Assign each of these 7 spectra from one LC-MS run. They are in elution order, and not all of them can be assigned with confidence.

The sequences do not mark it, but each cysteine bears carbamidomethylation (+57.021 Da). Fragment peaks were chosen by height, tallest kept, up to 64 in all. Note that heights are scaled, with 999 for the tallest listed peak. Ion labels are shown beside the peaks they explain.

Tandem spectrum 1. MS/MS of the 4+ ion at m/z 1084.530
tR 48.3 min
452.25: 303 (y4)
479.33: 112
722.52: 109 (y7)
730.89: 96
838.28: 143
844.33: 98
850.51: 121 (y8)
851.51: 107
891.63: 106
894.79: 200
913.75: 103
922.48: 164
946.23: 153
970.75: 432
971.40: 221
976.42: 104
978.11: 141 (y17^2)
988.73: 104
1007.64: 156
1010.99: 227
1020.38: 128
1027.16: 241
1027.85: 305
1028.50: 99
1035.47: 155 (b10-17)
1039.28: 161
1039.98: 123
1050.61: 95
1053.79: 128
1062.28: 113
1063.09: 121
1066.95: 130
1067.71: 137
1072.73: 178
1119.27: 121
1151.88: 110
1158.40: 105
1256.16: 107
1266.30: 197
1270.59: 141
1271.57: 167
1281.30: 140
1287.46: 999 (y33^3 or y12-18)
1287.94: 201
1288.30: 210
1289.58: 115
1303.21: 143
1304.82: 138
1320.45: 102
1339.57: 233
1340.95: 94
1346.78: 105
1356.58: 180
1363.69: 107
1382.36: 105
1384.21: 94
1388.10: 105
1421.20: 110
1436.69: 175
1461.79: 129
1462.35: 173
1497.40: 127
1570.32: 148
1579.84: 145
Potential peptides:
* TMSGVPTNTYYNLQAQQQLQLQHQQQQQQAQQAAGGYR with an M+1 precursor (about even, 45%)
* something else (about even, 55%)
Neutral mass: 4334.091 Da (M+1 peak)

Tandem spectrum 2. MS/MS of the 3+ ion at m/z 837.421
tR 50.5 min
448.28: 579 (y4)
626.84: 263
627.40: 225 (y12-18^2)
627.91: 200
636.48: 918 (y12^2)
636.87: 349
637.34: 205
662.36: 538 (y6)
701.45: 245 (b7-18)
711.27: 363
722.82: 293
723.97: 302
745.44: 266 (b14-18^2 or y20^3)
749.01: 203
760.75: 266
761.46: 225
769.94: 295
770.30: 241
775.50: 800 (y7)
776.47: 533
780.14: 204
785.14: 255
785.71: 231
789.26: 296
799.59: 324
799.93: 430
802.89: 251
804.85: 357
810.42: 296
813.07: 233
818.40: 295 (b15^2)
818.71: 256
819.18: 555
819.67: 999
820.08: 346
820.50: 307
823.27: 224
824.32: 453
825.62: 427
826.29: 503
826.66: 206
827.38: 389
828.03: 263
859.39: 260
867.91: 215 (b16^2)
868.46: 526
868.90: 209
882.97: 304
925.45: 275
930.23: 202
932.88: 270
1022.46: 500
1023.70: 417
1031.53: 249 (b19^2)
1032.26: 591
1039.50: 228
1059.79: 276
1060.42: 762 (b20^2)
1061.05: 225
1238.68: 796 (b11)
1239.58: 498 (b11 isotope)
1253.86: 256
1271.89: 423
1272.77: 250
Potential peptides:
* TSSSVEKNYELPDGQVITIGSER with an M+1 precursor (about even, 60%)
* something else (about even, 40%)
Neutral mass: 2509.241 Da (M+1 peak)

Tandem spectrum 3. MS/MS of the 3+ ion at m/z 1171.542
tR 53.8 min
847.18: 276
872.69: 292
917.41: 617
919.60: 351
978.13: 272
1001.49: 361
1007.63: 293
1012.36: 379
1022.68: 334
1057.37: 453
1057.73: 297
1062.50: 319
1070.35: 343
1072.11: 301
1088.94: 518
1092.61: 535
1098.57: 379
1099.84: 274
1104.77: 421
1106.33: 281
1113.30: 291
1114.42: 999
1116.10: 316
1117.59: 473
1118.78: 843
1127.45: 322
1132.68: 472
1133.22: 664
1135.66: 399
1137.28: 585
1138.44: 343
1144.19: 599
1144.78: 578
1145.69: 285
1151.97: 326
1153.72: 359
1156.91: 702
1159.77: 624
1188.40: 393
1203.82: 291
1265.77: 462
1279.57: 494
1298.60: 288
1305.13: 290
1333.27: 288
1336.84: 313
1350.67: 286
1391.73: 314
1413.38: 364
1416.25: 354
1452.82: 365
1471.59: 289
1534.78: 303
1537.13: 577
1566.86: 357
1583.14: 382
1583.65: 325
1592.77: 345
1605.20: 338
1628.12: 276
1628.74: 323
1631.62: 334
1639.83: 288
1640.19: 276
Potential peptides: unassigned
Neutral mass: 3511.604 Da

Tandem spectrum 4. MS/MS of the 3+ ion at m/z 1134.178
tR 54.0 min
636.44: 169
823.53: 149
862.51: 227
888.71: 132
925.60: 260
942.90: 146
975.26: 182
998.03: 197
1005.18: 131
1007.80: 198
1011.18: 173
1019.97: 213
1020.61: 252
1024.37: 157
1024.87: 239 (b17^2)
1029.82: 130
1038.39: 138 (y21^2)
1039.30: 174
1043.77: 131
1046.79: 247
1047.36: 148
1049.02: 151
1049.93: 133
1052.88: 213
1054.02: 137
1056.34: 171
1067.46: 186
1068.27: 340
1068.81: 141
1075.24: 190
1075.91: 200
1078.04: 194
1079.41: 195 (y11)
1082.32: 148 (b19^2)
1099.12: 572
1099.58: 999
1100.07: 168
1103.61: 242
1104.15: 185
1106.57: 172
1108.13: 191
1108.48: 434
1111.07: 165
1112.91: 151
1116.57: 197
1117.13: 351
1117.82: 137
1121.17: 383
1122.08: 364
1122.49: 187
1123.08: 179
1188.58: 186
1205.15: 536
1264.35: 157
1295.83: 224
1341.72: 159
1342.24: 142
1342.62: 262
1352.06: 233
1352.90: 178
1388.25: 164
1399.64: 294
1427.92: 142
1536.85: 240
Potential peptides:
* EAENCDCLQGFQVCHSLGGGTGSGM[Oxidation]GTLLISK with an M+1 precursor (less likely, 10%)
* EAENCDCLQ[Deamidated]GFQVCHSLGGGTGSGM[Oxidation]GTLLISK (less likely, 10%)
* EAENCDCLQGFQ[Deamidated]VCHSLGGGTGSGM[Oxidation]GTLLISK (less likely, 5%)
* something else (more likely than not, 75%)
Neutral mass: 3399.512 Da (M+1 peak)

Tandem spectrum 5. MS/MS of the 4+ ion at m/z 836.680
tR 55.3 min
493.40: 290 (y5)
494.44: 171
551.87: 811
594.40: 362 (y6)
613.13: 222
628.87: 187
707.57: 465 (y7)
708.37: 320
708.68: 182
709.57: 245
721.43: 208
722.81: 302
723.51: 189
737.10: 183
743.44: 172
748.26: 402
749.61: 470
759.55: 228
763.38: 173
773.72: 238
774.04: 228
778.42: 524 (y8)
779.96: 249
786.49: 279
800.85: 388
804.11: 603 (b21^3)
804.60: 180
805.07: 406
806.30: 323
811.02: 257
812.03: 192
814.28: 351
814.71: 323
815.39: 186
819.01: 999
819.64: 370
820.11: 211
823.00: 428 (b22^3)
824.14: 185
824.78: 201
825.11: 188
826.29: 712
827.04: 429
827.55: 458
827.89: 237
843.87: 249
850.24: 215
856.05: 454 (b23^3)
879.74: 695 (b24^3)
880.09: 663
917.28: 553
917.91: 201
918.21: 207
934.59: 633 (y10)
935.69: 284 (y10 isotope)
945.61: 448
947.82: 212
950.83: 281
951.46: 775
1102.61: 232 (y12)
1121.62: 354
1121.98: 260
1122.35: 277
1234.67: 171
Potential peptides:
* DLLYKDHNSDQKFSITTFSPAGVAITSTGTK with an M+1 precursor (more likely than not, 80%)
* DLLYKDHN[Deamidated]SDQKFSITTFSPAGVAITSTGTK (less likely, 5%)
* something else (less likely, 15%)
Neutral mass: 3342.691 Da (M+1 peak)

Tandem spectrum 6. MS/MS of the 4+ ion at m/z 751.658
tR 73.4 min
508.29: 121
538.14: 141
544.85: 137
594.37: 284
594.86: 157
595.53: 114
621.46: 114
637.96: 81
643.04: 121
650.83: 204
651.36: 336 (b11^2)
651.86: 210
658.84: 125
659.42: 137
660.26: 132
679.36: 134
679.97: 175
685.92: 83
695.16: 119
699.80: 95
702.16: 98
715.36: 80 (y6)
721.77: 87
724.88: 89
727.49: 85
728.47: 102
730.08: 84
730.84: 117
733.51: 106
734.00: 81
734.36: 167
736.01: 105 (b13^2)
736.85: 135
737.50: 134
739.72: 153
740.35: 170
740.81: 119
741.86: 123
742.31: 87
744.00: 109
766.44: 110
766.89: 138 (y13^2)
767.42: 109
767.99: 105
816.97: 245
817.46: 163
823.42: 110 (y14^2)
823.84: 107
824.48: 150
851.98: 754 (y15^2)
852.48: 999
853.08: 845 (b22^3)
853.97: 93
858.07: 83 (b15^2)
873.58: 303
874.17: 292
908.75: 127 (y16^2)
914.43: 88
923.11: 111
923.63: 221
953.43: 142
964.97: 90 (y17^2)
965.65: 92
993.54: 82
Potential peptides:
* YKELQDIIAILGLDELSEEDRLTVAR with an M+1 precursor (highly likely, 85%)
* something else (less likely, 15%)
Elemental formula: C132H220N34O45; Intensity explained: 25%; Neutral mass: 3002.603 Da (M+1 peak)

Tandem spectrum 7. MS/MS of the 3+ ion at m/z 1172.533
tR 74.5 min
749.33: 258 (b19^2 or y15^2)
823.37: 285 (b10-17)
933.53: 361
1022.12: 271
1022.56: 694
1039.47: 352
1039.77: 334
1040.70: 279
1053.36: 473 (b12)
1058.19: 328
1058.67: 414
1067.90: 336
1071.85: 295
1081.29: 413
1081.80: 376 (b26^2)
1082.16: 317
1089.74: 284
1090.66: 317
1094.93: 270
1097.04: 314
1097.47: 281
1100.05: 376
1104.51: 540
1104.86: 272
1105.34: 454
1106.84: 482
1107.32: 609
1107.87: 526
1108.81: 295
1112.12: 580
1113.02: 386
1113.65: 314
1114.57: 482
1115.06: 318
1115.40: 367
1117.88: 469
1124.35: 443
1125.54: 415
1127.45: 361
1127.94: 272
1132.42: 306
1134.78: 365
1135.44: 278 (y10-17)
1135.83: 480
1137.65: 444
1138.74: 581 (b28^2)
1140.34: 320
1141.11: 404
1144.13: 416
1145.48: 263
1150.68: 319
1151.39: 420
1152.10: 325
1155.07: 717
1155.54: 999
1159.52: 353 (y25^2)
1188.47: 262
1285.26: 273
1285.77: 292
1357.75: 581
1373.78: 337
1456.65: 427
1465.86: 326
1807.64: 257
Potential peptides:
* DANPGIASGGGRGSGGAGGFPGYGGSGGSGYEGRVDSNR with an M+1 precursor (about even, 40%)
* something else (about even, 60%)
Neutral mass: 3514.577 Da (M+1 peak)

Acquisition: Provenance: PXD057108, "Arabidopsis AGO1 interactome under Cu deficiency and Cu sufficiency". The sample was prepared from Arabidopsis thaliana. Peptides were generated by digestion with trypsin. Peptides were fragmented with CID and the spectra were recorded on Orbitrap Fusion. Fragment m/z values are accurate only to about 0.5.